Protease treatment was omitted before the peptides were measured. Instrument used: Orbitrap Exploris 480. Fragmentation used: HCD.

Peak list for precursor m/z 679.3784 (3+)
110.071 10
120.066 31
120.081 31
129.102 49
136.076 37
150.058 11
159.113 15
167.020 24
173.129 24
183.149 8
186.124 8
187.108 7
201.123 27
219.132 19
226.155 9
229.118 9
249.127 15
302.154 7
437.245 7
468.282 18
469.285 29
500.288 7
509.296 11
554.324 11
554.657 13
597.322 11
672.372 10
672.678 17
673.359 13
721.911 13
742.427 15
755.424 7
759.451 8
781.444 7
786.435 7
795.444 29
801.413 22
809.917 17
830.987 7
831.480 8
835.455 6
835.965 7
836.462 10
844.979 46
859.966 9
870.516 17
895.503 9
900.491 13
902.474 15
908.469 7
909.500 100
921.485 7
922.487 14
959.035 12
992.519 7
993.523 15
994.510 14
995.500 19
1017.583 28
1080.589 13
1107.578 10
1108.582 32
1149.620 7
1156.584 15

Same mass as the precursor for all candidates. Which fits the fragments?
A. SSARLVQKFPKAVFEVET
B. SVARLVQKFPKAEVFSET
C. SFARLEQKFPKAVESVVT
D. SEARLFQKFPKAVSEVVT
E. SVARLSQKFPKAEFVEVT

SVARLSQKFPKAEFVEVT, listed as E. Matches (b and y ions) = 8 for A, 3 for B, 6 for C, 7 for D and 13 for E.

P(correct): 0.99
Assigned peaks: 120.066 = y1, 120.081 = Imm-F, 159.113 = a2, 187.108 = b2, 201.123 = y2-H2O, 219.132 = y2, 226.155 = PK internal, 229.118 = VE internal, 500.288 = b9-H2O(2+), 509.296 = b9(2+), 672.372 = PKAEFV internal, 721.911 = b13(2+), 742.427 = b7, 786.435 = b14-H2O(2+), 795.444 = b14(2+), 836.462 = b15-NH3(2+), 844.979 = b15(2+), 870.516 = b8, 900.491 = b16-H2O(2+), 909.500 = b16(2+), 922.487 = y8, 959.035 = b17(2+), 1017.583 = b9